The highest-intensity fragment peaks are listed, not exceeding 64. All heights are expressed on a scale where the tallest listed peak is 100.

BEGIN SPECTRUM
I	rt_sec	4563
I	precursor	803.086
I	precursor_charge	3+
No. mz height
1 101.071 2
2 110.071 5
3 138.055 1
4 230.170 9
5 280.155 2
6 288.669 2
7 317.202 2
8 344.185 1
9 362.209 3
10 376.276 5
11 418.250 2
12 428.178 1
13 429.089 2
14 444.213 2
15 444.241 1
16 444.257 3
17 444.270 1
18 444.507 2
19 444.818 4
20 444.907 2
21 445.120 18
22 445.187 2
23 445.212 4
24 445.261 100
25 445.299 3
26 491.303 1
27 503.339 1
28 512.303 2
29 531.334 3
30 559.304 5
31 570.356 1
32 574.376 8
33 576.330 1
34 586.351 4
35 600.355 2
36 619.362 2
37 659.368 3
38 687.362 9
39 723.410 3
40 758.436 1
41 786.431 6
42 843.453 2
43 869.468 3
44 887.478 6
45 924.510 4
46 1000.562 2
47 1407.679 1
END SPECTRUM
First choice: (tmt)-SQNQVTIPSQDQEHGH(ox)K(tmt) (confidence 0.55) or (tmt)-SQNQVTIPSQDQEH(ox)GHK(tmt) (confidence 0.20)
The doubt is over which residue is modified.
Neutral mass: 2406.236 Da
Interpreted peaks, assuming the first: y1+ (376.276), y3+ (586.351), y4+ (723.410), y4++ (362.209), y10+ (1407.679), b1+ (317.202), b2+ (445.261), b3+ (559.304), b4+ (687.362), b5+ (786.431), b6+ (887.478), b7+ (1000.562), y2-NH3+ (512.303), b6-H2O+ (869.468), a4+ (659.368), a5+ (758.436), PSQD internal (428.178), immonium Q (101.071), immonium H (110.071), intact tag (230.170)

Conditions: The sample derives from Homo sapiens. The study sought seminal plasma proteome signatures of infertile men grouped by semen parameters (normozoospermic, asthenozoospermic, oligozoospermic, azoospermic; 4 each). It used TMT 10-plex quantification in two multiplex pools, each with 8 patient samples plus a pooled internal control, and analysed stable-protein pairs. The single deposited run is one multiplexed pool mixing several patient groups. Conditions of this sample: material: seminal plasma. The proteins underwent trypsin digestion. Spectra were recorded on LTQ Orbitrap Velos using HCD fragmentation.